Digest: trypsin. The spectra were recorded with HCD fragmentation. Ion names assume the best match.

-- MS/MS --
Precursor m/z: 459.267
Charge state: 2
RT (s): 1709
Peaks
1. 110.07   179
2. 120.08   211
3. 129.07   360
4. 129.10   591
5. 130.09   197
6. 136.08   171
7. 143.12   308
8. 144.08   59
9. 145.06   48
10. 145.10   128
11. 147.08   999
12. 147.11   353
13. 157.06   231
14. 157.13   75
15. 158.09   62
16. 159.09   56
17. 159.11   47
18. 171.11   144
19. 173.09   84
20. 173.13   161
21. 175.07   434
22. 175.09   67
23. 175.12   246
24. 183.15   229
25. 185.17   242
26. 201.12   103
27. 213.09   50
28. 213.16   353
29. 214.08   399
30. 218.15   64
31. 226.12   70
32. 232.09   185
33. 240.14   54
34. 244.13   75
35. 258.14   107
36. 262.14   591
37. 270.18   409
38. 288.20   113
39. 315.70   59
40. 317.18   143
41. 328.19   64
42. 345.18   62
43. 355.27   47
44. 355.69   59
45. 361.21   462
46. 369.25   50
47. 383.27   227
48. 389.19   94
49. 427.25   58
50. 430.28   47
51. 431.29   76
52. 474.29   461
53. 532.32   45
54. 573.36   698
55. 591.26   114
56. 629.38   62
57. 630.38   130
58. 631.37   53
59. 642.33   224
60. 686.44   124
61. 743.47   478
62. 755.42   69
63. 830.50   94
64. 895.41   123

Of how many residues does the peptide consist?
9 residues in total.

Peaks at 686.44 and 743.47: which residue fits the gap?
It works out to 57.03, which fits glycine (G) (residue mass 57.02).

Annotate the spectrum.
* 147.11 = y1
* 262.14 = y2
* 361.21 = y3
* 474.29 = y4
* 573.36 = y5
* 686.44 = y6
* 743.47 = y7
* 830.50 = y8
* 175.07 = b2
* 232.09 = b3
* 345.18 = b4
* 129.10 = y1-H2O
* 130.09 = y1-NH3
* 244.13 = y2-H2O
* 157.06 = b2-H2O
* 214.08 = b3-H2O
* 147.08 = a2
* 317.18 = a4
* 143.12 = internal GI-CO
* 145.06 = internal SG
* 171.11 = internal GI
* 185.17 = internal IV-CO
* 213.16 = internal IV
* 240.14 = internal SGI-H2O
* 258.14 = internal SGI
* 270.18 = internal GIV
* 328.19 = internal LVD
* 383.27 = internal GIVL
* 427.25 = internal VLVD

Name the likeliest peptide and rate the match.
SSGIVLVDK
How sure: 99%

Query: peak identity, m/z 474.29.
The peak at m/z 474.29 is y4: the last 4 residues (LVDK), charge 1+.

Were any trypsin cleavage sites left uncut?
Zero missed sites.

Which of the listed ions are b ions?
b2, b3 and b4.